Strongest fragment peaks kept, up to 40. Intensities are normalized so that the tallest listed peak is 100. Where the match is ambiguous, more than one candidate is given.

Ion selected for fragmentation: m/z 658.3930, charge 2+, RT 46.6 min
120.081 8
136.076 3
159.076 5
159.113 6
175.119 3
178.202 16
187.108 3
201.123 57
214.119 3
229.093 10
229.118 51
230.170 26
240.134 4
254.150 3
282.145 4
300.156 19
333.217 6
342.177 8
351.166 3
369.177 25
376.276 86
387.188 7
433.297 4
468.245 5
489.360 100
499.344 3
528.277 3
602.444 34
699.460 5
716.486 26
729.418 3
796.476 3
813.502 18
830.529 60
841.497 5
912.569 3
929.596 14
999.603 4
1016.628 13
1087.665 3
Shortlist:
1) DLASVNNLLK[TMT6plex] (99%)
PTMs: a TMT 6/10/11-plex tag on K10 | Elemental formula: C55[13C]4H103N14[15N]O18 | Monoisotopic mass: 1314.7710 Da | Mass error: +0.3 ppm | Backbone bonds with an ion: 8 of 9 | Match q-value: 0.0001 | Taxon: Mus musculus | Order not shown by the fragments: D1-L2
What each peak is: {"376.276": "y1", "489.360": "y2", "602.444": "y3", "716.486": "y4", "830.529": "y5", "929.596": "y6", "1016.628": "y7", "1087.665": "y8", "229.118": "b2", "300.156": "b3", "387.188": "b4", "699.460": "y4-17", "813.502": "y5-17", "912.569": "y6-17", "999.603": "y7-17", "282.145": "b3-18", "369.177": "b4-18", "468.245": "b5-18", "201.123": "a2", "159.076": "internal AS", "159.113": "internal SV-28", "187.108": "internal SV", "214.119": "internal VN", "229.093": "internal NN", "342.177": "internal NNL", "230.170": "tag ion"}

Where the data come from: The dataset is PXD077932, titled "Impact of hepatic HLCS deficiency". The origin of the sample is Mus musculus. Sample details: run type: fraction series; material: liver; genotype: Hlcs floxed; time: 24 h fasted; tmt mix: eGFP-injected control and iCre-injected Hlcs liver knockout; fraction: 1. Proteins were digested with trypsin. Instrument: Orbitrap Fusion Lumos; fragmentation: HCD.